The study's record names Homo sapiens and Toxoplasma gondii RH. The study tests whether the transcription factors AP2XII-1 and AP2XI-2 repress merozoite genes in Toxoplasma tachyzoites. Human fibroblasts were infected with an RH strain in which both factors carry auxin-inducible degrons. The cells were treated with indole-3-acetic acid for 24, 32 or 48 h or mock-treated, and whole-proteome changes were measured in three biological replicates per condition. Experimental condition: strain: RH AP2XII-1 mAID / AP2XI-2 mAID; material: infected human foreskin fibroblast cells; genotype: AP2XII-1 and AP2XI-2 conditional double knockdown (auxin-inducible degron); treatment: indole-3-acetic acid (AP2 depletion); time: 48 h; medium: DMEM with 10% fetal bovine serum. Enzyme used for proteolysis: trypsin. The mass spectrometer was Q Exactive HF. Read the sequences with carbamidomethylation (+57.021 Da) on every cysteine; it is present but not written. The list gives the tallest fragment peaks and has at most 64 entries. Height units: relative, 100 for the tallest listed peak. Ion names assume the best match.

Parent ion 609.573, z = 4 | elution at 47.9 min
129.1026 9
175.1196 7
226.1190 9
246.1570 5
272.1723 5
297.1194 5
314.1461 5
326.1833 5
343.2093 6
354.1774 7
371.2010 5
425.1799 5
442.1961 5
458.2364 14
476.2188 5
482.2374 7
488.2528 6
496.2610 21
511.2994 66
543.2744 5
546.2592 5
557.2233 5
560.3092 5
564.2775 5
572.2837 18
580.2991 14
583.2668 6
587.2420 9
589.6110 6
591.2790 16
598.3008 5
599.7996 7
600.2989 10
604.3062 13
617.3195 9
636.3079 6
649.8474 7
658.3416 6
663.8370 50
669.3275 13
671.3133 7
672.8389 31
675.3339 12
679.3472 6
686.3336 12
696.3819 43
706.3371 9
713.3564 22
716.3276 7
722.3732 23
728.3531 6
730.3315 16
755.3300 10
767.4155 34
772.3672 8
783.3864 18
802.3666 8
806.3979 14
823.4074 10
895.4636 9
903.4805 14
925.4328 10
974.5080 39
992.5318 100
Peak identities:
| m/z | ion |
|---|---|
| 175.1196 | y1 |
| 246.1570 | y2 |
| 343.2093 | y3 |
| 511.2994 | y5 |
| 696.3819 | y7 |
| 767.4155 | y8 |
| 895.4636 | y9 |
| 992.5318 | y10 |
| 314.1461 | b3 |
| 442.1961 | b4 |
| 823.4074 | b7 |
| 496.2610 | b9²⁺ |
| 580.2991 | b11²⁺ |
| 672.8389 | b13²⁺ |
| 722.3732 | b14²⁺ |
| 326.1833 | y3-NH3 |
| 679.3472 | y7-NH3 |
| 488.2528 | y10-NH3²⁺ |
| 297.1194 | b3-NH3 |
| 425.1799 | b4-NH3 |
| 806.3979 | b7-NH3 |
| 599.7996 | b12-H2O²⁺ |
| 600.2989 | b12-NH3²⁺ |
| 663.8370 | b13-H2O²⁺ |
| 226.1190 | int QP |
| 354.1774 | int QQP |
| 482.2374 | int QQPQ |
Call: QGQQPQRPAPAGQVPQAGQPAPAR (99%)
Monoisotopic mass: 2434.2578 Da
Share of listed intensity explained: 58%
Backbone bonds with an ion: 14 of 23